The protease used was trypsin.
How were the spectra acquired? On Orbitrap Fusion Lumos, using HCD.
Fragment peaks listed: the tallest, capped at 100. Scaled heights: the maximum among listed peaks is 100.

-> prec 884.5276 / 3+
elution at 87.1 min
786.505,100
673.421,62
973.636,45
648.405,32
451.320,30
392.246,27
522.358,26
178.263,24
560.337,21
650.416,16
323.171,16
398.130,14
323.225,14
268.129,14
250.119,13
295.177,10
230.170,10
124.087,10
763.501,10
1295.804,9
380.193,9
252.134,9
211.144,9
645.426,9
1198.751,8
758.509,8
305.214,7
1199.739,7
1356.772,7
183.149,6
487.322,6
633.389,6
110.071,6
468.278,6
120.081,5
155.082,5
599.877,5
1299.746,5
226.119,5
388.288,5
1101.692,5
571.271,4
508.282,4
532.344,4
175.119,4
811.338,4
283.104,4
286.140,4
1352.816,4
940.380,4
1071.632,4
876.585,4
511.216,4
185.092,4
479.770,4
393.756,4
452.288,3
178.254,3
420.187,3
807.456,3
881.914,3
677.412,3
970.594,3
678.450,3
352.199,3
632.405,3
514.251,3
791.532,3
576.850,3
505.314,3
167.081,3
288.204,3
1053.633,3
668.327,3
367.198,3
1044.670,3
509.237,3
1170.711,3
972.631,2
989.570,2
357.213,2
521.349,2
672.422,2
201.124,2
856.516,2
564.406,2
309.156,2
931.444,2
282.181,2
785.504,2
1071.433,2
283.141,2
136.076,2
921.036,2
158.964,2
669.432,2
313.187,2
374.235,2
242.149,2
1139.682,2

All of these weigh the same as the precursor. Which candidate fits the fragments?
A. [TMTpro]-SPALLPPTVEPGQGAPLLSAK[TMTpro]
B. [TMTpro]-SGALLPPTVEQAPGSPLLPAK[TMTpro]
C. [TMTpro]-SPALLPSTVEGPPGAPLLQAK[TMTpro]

C.

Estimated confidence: almost certain
Identified fragments:
786.51  b5
673.42  b4
973.64  y6
648.41  y10++
451.32  y1
392.25  b1
522.36  y2
560.34  b3
650.42  y3
323.17  int(PPGA)
268.13  int(PST-H2O)
763.50  y4
1295.80  y10
252.13  int(GPP)
211.14  int(LP)
645.43  a4
1198.75  y9
758.51  a5
305.21  intact tag
1356.77  b11
183.15  int(LP-CO)
487.32  y6++
633.39  y3-NH3
155.08  int(GP)
599.88  y9++
1299.75  b10
226.12  int(PGA)
1101.69  y8
571.27  int(PSTVEG)
532.34  a3
286.14  int(PST)
1352.82  y11
1071.63  b8
876.59  y5
185.09  int(PS)
452.29  int(PLLQ)
970.59  b7
632.41  y3-H2O
514.25  int(PSTVE)
167.08  int(PS-H2O)
1053.63  b8-H2O
1044.67  y7
1170.71  b9
201.12  int(TV)
309.16  int(GPPG)
282.18  int(PAL)
313.19  int(LQA)
242.15  int(LQ)